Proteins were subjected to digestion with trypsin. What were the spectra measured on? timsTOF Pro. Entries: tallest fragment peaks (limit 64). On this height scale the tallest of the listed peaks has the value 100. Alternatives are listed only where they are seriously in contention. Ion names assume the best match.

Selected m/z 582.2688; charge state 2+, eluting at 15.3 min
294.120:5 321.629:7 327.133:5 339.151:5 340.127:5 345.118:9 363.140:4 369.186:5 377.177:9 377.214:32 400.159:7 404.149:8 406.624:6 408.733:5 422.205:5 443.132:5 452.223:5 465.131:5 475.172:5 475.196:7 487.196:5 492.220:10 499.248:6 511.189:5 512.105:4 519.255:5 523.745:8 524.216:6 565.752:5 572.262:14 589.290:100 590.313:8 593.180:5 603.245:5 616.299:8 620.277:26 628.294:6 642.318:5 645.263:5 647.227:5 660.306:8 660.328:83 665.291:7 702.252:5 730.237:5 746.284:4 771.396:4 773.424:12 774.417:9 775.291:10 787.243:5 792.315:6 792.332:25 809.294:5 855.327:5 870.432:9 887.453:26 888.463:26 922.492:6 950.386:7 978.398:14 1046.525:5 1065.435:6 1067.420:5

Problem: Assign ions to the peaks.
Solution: y3 = 377.21, y5 = 589.29, y6 = 660.33, y7 = 773.42, y8 = 887.45, y5-NH3 = 572.26, y6-H2O = 642.32, y8-NH3 = 870.43, y8 13C = 888.46

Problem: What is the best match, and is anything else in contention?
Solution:
* EM[Oxidation]NLAPDTTR, 99%

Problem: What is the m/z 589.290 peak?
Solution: m/z 589.290 is labelled y5, which refers to the last 5 residues (PDTTR), charge 1+.

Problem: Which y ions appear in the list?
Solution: y3, y5, y6, y7 and y8.